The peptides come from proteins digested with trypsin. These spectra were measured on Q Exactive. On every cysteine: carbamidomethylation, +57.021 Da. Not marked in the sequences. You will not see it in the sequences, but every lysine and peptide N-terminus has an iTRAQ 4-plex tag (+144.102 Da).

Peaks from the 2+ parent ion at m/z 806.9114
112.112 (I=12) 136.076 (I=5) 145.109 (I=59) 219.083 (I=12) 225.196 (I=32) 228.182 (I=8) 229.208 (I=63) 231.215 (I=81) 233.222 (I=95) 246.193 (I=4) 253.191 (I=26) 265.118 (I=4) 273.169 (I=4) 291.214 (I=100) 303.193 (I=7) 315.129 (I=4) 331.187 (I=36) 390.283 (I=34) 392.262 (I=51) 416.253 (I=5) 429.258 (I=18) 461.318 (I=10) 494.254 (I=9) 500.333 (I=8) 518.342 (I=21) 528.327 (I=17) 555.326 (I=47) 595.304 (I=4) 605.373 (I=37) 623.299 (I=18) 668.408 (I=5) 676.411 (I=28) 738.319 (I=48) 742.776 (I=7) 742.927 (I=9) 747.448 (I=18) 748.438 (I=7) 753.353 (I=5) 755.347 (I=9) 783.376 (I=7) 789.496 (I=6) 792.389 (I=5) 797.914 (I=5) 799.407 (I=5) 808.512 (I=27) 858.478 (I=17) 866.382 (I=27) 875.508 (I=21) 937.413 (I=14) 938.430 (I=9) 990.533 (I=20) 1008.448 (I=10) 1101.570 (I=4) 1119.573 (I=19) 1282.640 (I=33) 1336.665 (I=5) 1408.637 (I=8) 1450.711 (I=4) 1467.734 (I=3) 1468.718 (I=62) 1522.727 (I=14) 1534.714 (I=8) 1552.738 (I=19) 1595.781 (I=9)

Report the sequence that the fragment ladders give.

Neutral mass 1611.808 Da (precursor m/z 806.9114, 2+).

y series, C-terminal residue first, counted from water plus a proton (19.018):
y1 291.214: +272.196 = K(+144.10)
y2 390.283: +99.069 = V
y3 461.318: +71.035 = A
y4 518.342: +57.024 = G
y5 605.373: +87.031 = S
y6 676.411: +71.038 = A
y7 747.448: +71.037 = A
y8 875.508: +128.060 = Q
y9 990.533: +115.025 = D
y10 1119.573: +129.040 = E
y11 1282.640: +163.067 = Y
What is left from the last y ion to MH+: 330.18 = W with the terminal +144.10

From a start of one proton (1.007), the b ions read from the N-terminal end:
b1 331.187: +330.180 = W with the terminal +144.10
b2 494.254: +163.067 = Y
b3 623.299: +129.045 = E
b4 738.319: +115.020 = D
b5 866.382: +128.063 = Q
b6 937.413: +71.031 = A
b7 1008.448: +71.035 = A

WYEDQAASGAVK, calculated mass 1611.814 Da, is the peptide that was matched.

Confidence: firm, 99%
Fragment assignments:
  291.21 y1
  390.28 y2
  461.32 y3
  518.34 y4
  605.37 y5
  676.41 y6
  747.45 y7
  875.51 y8
  990.53 y9
  1119.57 y10
  1282.64 y11
  331.19 b1
  494.25 b2
  623.30 b3
  738.32 b4
  866.38 b5
  937.41 b6
  1008.45 b7
  500.33 y4-H2O
  858.48 y8-NH3
  429.26 y8-H2O++
  1101.57 y10-H2O
  303.19 a1
  595.30 a3
  797.91 parent-H2O++
  315.13 internal-DQA
  136.08 Y immonium
  145.11 cleaved tag